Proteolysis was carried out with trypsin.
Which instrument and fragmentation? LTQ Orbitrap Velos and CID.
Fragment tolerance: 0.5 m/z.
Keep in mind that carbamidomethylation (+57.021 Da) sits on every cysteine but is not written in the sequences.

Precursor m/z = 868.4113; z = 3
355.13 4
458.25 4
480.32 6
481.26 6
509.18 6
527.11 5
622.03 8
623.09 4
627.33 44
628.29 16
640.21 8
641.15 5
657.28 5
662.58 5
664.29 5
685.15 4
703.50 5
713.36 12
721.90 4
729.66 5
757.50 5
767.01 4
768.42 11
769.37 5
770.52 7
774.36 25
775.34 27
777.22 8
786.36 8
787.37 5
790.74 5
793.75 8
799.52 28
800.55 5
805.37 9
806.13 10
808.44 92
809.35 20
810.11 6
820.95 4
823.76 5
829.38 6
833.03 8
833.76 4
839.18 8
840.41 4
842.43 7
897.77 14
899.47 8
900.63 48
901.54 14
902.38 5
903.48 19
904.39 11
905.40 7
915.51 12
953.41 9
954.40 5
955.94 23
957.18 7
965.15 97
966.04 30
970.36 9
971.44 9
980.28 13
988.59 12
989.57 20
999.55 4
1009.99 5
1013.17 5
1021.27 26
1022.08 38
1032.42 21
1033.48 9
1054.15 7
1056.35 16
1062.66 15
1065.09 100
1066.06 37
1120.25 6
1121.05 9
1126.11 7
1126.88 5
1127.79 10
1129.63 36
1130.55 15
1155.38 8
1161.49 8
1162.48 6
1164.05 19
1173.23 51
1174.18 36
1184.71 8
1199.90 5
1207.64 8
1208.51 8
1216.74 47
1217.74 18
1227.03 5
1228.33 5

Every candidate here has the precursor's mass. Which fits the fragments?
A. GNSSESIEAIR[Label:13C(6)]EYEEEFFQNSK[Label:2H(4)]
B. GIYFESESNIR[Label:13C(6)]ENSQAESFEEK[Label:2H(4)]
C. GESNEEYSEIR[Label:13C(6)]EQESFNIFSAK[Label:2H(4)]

Which one? A, GNSSESIEAIR[Label:13C(6)]EYEEEFFQNSK[Label:2H(4)]. How many b and y ions does each candidate match? 23 for A, 6 for B and 4 for C.

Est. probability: 99%
Peak labels: 480.32 -> y4; 627.33 -> y5; 628.29 -> y5+i; 657.28 -> b7-H2O; 721.90 -> b13²⁺; 774.36 -> y6; 799.52 -> y12-H2O²⁺; 808.44 -> y12²⁺; 900.63 -> y14²⁺; 903.48 -> y7; 904.39 -> y7+i; 915.51 -> b16²⁺; 955.94 -> y15-H2O²⁺; 965.15 -> y15²⁺; 970.36 -> b10-H2O; 971.44 -> b10-NH3; 1032.42 -> y8; 1033.48 -> y8+i; 1062.66 -> b18²⁺; 1065.09 -> y17²⁺; 1129.63 -> y18²⁺; 1161.49 -> y9; 1162.48 -> y9+i; 1164.05 -> y19-H2O²⁺; 1173.23 -> y19²⁺; 1216.74 -> y20²⁺; 1227.03 -> b21²⁺